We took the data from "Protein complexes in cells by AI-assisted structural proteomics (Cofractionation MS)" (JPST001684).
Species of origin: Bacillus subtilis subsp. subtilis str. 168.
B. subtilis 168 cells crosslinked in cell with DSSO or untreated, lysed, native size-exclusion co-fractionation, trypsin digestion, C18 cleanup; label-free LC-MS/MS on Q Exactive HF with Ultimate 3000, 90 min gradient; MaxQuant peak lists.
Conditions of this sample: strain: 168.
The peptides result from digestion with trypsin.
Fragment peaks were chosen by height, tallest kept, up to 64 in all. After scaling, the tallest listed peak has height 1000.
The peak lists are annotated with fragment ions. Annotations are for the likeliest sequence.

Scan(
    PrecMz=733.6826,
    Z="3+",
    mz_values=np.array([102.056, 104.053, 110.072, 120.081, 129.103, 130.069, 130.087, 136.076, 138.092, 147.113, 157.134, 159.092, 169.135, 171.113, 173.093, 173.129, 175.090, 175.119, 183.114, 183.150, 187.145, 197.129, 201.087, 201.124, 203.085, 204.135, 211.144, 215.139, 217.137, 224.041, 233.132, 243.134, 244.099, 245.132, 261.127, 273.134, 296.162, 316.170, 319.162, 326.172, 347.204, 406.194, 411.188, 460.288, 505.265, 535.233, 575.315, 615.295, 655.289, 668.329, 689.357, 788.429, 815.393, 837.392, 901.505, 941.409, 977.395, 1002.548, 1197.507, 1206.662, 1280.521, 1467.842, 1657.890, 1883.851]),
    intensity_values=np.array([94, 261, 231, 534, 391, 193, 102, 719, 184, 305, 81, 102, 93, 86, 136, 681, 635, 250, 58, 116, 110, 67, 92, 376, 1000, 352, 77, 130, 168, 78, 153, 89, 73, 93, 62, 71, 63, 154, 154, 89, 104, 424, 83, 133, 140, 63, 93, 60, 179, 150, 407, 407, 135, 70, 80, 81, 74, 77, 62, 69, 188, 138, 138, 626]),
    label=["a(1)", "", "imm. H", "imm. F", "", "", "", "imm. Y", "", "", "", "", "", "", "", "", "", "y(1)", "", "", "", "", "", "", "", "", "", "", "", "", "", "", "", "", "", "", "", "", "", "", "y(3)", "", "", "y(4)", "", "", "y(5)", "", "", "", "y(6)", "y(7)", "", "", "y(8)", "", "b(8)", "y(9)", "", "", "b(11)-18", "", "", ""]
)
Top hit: EDAYDHVFGYTIVNDITAR, 98%
Modifications: none; Elemental formula: C98H143N25O33; Precursor mass error: -0.9 ppm; Explained intensity: 27%; Order taken from the database: E1-F8, G9-Y10, T17-A18